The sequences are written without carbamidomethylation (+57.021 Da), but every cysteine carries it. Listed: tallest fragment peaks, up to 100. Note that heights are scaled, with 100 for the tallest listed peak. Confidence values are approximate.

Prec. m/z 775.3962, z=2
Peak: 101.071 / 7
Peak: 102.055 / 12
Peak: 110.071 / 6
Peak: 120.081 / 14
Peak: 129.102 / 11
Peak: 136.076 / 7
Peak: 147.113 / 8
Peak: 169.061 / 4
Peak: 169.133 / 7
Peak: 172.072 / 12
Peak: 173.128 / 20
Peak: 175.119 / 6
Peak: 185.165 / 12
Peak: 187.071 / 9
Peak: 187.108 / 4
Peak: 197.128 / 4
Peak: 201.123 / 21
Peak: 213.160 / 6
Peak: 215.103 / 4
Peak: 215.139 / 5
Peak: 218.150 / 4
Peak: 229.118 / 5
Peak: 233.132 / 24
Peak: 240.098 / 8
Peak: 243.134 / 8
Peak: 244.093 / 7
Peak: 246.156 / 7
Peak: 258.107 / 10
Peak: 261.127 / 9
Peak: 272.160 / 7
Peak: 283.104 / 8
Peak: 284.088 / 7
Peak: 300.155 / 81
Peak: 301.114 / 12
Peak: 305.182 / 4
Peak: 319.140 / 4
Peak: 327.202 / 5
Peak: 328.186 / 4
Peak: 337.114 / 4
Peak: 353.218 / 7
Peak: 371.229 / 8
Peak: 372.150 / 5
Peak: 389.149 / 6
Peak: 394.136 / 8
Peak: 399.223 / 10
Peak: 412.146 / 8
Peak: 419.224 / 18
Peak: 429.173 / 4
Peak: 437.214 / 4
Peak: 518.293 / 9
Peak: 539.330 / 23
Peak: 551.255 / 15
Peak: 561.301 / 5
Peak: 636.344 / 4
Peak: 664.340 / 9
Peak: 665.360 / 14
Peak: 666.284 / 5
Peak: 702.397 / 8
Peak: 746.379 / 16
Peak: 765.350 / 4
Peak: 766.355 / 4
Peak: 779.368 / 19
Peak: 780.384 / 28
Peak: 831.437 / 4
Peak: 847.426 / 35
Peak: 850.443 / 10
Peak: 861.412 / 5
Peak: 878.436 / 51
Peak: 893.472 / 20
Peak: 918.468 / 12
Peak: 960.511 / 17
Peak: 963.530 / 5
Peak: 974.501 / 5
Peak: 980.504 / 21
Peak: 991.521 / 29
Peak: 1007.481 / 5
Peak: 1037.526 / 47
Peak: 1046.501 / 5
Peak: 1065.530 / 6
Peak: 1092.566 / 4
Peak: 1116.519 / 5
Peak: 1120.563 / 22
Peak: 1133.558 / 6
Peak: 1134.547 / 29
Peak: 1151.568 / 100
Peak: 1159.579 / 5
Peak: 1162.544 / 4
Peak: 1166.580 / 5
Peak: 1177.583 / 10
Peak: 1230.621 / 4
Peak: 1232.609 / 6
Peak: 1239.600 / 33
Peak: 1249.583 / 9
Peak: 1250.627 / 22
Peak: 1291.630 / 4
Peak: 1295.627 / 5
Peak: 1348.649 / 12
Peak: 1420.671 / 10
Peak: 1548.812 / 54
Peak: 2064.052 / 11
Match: ADLVNGSLDFVNSAK 99%
Modified residues: none
Elemental formula: C67H108N18O24
Calculated mass: 1548.7784 Da
Share of listed intensity explained: 40%
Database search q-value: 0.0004
Source protein: Nuclear pore complex protein Nup43a (NbNup43a, W6JJA8)
Position in protein: 113-127
Assignments: y11 = 1151.568; b3 = 300.155; y10 = 1037.526; y11-NH3 = 1134.547; y7 = 780.384; y12 = 1250.627; y9 = 980.504; y2-NH3 = 201.123; y8 = 893.472; y4 = 419.224; y6 = 665.360; imm F = 120.081; y1-H2O = 129.102; b4 = 399.223; y5 = 518.293; b2 = 187.071; a4 = 371.229; y1 = 147.113; a3 = 272.160; y11-H2O = 1133.558; LVN internal = 327.202; y2 = 218.150; y3 = 305.182; DLV internal = 328.186; b2-H2O = 169.061

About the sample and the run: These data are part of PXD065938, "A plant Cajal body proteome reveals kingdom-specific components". Organism of origin: Nicotiana benthamiana. Recorded for this sample: material: leaf nuclear fractions and isolated Cajal bodies; extract: fluorescence-activated sorted nuclei and particles, crosslink reversed; method: label-free, Orbitrap Exploris 480, top20 HCD; pooled peak list. The digestion used trypsin. Where isotope peaks gave a fragment's charge, it was converted to its singly charged m/z.